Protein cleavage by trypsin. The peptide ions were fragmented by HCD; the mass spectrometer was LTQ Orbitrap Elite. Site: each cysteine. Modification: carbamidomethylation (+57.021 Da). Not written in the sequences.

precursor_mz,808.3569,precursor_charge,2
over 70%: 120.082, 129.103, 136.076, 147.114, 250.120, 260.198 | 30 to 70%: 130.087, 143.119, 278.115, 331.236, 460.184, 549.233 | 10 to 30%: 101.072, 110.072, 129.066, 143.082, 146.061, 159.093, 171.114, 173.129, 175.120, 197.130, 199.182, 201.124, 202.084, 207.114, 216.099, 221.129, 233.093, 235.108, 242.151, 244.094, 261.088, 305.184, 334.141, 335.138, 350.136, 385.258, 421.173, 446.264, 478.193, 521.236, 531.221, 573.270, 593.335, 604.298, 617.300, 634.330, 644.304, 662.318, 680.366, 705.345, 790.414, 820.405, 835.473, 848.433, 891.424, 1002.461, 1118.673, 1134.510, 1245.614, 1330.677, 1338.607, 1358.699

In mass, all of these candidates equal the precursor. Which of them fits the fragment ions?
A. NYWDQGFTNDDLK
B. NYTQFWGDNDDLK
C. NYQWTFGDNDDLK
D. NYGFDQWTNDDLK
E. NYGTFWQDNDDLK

The answer is NYGFDQWTNDDLK, option D. b and y ions matched in the spectrum: 6 for A, 5 for B, 5 for C, 9 for D and 6 for E.

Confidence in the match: 0.99
Identified fragments:
147.114	y1
260.198	y2
604.298	y5
705.345	y6
891.424	y7
1134.510	y9
1338.607	y11
278.115	b2
335.138	b3
129.103	y1-H2O
130.087	y1-NH3
1002.461	y8-NH3
261.088	b2-NH3
250.120	a2
531.221	int DQWT
101.072	imm Q
120.082	imm F
136.076	imm Y
159.093	imm W